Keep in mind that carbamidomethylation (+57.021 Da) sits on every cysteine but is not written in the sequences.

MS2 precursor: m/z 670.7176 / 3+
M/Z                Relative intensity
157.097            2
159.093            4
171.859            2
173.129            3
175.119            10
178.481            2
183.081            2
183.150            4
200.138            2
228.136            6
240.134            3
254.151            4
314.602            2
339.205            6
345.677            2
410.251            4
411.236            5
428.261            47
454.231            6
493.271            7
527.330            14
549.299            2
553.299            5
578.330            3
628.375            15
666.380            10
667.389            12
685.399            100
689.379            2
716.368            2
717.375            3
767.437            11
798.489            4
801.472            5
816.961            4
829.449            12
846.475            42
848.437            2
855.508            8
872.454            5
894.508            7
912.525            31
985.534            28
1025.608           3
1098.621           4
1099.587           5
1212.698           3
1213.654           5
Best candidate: LPLQDVYK(+27.99)IGGIGTVPVGR
Probability correct: 90%
Modified residues: formylation on K8
Molecular formula: C92H152N24O26
Calculated monoisotopic mass: 2009.1310 Da
Share of listed intensity explained: 76%
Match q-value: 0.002
Measured neutral mass: 2009.131 Da
Residues whose order the peaks leave open: L1-V6, P16-G18
What each peak is: 157.097 -> internal-VG, 175.119 -> y1, 183.150 -> a2, 228.136 -> internal-IGG, 254.151 -> internal-PVG, 339.205 -> internal-PLQ, 410.251 -> y4-H2O, 411.236 -> y4-NH3, 428.261 -> y4, 454.231 -> internal-PLQD, 493.271 -> b8++, 527.330 -> y5, 549.299 -> b5-H2O, 553.299 -> internal-PLQDV, 578.330 -> b10++, 628.375 -> y6, 666.380 -> b6, 667.389 -> y7-H2O, 685.399 -> y7, 798.489 -> y8, 829.449 -> b7, 855.508 -> y9, 894.508 -> y10-H2O, 912.525 -> y10, 985.534 -> b8, 1025.608 -> y11, 1098.621 -> b9

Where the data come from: Species: Homo sapiens. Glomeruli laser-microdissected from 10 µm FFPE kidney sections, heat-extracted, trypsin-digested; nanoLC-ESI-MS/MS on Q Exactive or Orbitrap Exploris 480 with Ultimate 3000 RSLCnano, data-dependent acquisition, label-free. Experimental condition: material: kidney allograft glomeruli (laser-microdissected, FFPE). The proteins underwent trypsin digestion.